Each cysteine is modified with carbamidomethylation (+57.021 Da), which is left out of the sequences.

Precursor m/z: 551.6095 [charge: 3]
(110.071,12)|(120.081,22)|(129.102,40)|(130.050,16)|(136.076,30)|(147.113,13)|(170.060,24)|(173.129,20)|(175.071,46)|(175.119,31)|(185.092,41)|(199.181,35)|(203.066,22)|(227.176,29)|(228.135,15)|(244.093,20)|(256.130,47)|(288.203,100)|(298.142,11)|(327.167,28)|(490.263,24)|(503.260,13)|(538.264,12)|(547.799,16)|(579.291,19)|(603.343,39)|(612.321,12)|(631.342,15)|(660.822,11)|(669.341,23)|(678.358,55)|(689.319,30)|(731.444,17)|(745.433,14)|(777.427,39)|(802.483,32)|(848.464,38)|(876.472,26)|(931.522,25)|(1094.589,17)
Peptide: DSLNEYEAKLSDLR 99%
Theoretical neutral mass: 1651.8053 Da
Precursor error: +0.8 ppm
Explained intensity: 45%
Source protein: Laminin subunit alpha-3 (LAMA3, Q16787)
Protein's organism: Homo sapiens
Precursor neutral mass: 1651.807 Da
Fragment matches:
- y1, 175.12
- y2, 288.20
- y4, 490.26
- y5, 603.34
- y6, 731.44
- y7, 802.48
- y8, 931.52
- y9, 1094.59
- y9++, 547.80
- y10++, 612.32
- y11++, 669.34
- b2, 203.07
- y11-NH3++, 660.82
- b3-H2O, 298.14
- a2, 175.07
- int LN, 228.14
- int NE, 244.09
- immonium Y, 136.08

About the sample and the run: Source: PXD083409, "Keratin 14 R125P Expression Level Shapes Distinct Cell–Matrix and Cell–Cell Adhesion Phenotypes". Species of origin: Homo sapiens. Recorded for this sample: material: integrin adhesion complexes from keratinocytes; time: 72 h culture; extract: DTBP-crosslinked integrin adhesion complex isolation, in-gel trypsin digestion. Proteins were cut into peptides with trypsin. Acquisition instrument: Q Exactive HF.